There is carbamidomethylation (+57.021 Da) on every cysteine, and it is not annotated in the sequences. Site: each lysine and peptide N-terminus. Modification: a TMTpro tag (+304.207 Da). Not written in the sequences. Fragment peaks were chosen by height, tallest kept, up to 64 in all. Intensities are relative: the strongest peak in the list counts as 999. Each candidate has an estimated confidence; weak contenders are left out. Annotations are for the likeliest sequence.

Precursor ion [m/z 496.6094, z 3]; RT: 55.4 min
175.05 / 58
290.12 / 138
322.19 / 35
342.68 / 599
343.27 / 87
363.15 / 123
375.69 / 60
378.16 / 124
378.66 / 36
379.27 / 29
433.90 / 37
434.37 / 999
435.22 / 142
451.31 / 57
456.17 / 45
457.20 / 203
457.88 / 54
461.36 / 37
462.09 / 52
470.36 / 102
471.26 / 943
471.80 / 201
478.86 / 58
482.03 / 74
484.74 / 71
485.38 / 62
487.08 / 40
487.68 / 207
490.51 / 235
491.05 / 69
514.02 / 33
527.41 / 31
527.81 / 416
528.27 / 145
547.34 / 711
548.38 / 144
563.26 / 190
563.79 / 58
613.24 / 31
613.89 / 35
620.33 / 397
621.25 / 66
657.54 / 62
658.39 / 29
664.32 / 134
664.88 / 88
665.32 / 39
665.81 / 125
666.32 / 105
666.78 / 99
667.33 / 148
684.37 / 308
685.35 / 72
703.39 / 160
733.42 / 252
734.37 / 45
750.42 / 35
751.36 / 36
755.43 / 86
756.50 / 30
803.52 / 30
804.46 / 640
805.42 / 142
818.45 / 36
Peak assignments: 175.05 = y1 +R, 363.15 = y3 +TS, 547.34 = y5 +LA, 684.37 = y6 +H, 342.68 = y6++, 755.43 = y7 +A, 378.16 = y7++, 620.33 = b3 +EGE, 733.42 = b4 +L, 804.46 = b5 +A, 471.26 = b6++ +H, 563.26 = b8++ +LA, 613.89 = b9++ +T, 657.54 = b10++ +S, 667.33 = y6-NH3, 434.37 = y4 or b1, 527.81 = y10++ or b7++, 548.38 = y5 13C, 621.25 = b3 13C, 685.35 = y6 13C, 734.37 = b4 13C, 756.50 = y7 13C, 805.42 = b5 13C
Proposed peptides:
1) EGELAHLATSR [99%]
Modifications: only the fixed ones
Calculated mass: 1486.8064 Da
Precursor error: -0.1 ppm
Share of listed intensity explained: 66%
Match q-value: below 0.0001
Protein match: TldE/PmbA family protein, Actinobacterial subgroup (KY5_1722, A0A291Q4N7)

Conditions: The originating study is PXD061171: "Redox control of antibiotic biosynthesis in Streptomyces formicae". organism=Streptomyces formicae. Sample details: material: whole-cell biomass; medium: SFM agar; time: 5 days growth. Peptides were generated by digestion with trypsin. Precursors were fragmented using CID; instrument: Orbitrap Eclipse. The fragment scans are low resolution (about ±0.5 m/z).